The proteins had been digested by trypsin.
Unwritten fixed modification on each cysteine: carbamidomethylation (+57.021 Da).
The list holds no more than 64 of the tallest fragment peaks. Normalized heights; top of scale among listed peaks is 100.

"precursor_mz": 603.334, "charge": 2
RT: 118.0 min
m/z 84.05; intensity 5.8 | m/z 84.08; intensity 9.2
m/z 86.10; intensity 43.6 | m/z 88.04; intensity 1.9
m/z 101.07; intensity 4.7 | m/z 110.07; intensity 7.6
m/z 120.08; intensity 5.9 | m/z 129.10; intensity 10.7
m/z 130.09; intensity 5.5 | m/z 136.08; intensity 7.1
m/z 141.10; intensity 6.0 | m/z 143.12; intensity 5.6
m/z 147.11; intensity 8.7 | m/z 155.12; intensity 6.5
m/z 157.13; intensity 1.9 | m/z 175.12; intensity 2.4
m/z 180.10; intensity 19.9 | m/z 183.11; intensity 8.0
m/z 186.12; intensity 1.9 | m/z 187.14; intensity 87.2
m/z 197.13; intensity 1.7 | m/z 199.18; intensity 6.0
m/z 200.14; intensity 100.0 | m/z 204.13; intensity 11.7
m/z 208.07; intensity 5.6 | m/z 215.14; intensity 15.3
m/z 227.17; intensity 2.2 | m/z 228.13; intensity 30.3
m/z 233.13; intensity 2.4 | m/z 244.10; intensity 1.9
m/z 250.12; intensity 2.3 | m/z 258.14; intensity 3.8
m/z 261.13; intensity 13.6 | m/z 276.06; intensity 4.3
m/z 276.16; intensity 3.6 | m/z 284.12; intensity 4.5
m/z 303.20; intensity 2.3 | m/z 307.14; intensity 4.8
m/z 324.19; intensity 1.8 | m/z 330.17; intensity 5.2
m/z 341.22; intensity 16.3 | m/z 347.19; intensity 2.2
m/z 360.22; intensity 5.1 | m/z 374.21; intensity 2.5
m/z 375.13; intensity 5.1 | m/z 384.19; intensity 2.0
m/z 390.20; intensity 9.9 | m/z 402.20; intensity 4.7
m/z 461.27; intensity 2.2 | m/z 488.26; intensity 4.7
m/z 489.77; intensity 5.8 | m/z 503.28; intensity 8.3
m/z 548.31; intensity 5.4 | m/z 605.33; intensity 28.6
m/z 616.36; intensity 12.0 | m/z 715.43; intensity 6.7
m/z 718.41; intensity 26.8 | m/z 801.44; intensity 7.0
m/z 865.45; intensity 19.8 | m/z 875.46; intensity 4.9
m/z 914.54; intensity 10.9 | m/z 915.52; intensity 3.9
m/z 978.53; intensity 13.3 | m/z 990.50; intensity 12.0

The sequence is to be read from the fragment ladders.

For precursor m/z 603.334 and charge 2+: neutral mass 1204.653 Da.

y fragments, read from the C-terminus, starting with one water and one proton (19.018):
y1 147.11: +128.09 = K
y2 204.13: +57.02 = G
y3 303.20: +99.07 = V
y4 360.22: +57.02 = G
y5 461.27: +101.05 = T
y6 548.31: +87.04 = S
y7 605.33: +57.02 = G
y8 718.41: +113.08 = L/I
y9 865.45: +147.04 = M(+15.99)
y10 978.53: +113.08 = L/I
Last y ion to whole peptide (MH+): 227.13 = a gap consistent with A + R, or L/I + N, or Q + V

b series, read from the N-terminus, starting from a proton (1.007):
b2 228.13: +227.12 = a gap consistent with A + R, or L/I + N, or Q + V
b3 341.22: +113.09 = L/I
b4 488.26: +147.04 = M(+15.99)

These steps get as far as [227.12]LM[Oxidation]LGSTGVGK, leaving the gaps open. L stands for leucine or isoleucine, which have the same mass.

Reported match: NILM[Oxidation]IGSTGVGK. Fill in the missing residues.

NI accounts for the 227.12 gap (calc. 227.127).
The peptide's calculated mass is 1204.649 Da.

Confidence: confident, 99%
Peaks accounted for: {"imm. K-NH3": 84.08, "imm. L/I": 86.10, "y1-H2O": 129.10, "y1-NH3": 130.09, "y1": 147.11, "y2-H2O": 186.12, "int. IL-CO": 199.18, "a2": 200.14, "y2": 204.13, "int. IL": 227.17, "b2": 228.13, "int. LM[Oxidation]-CO": 233.13, "int. IGS": 258.14, "int. LM[Oxidation]": 261.13, "y3": 303.20, "b3-NH3": 324.19, "b3": 341.22, "y4": 360.22, "int. ILM[Oxidation]": 374.21, "y5": 461.27, "b4": 488.26, "y10 2+": 489.77, "y6": 548.31, "y7": 605.33, "y8": 718.41, "y9-CH4SO": 801.44, "y9": 865.45, "y10-CH4SO": 914.54, "y10": 978.53}
Likely co-fragmented peptide: TLDCVLLNEK, charge 2, m/z 602.82; its peaks: b2 215.14, y2 276.16, b3 330.17, y3 390.20, y4 503.28, y5 616.36, y6 715.43, y8 990.50